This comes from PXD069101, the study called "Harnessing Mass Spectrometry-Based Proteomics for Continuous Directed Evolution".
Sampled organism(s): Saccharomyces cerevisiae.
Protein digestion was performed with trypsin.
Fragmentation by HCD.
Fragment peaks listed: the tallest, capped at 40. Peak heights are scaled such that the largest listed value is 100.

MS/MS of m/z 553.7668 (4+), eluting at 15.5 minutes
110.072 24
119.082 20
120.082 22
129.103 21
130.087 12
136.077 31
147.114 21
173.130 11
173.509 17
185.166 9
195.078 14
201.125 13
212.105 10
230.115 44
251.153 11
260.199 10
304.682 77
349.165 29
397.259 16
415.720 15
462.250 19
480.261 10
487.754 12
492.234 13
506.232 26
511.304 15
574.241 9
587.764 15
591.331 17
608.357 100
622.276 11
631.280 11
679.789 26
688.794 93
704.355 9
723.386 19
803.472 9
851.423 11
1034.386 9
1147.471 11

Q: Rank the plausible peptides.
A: TQIHSHFC(cam)YSDLDPNHIK (almost certain)

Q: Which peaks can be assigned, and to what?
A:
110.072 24 H immonium
119.082 20 ?
120.082 22 F immonium
129.103 21 y(1)-H2O
130.087 12 y(1)-NH3
136.077 31 Y immonium
147.114 21 y(1)
173.130 11 ?
173.509 17 ?
185.166 9 ?
195.078 14 ?
201.125 13 ?
212.105 10 b(2)-H2O
230.115 44 b(2)
251.153 11 internal-IH
260.199 10 y(2)
304.682 77 y(5)++
349.165 29 internal-PNH
397.259 16 y(3)
415.720 15 ?
462.250 19 b(4)-H2O
480.261 10 b(4)
487.754 12 ?
492.234 13 ?
506.232 26 b(8)++
511.304 15 y(4)
574.241 9 ?
587.764 15 b(9)++
591.331 17 y(5)-NH3
608.357 100 y(5)
622.276 11 b(10)-H2O++
631.280 11 b(10)++
679.789 26 b(11)-H2O++
688.794 93 b(11)++
704.355 9 b(6)
723.386 19 y(6)
803.472 9 ?
851.423 11 b(7)
1034.386 9 ?
1147.471 11 ?

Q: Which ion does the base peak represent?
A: mz=608.357; ion=y(5); description=the last 5 residues (PNHIK), charge 1+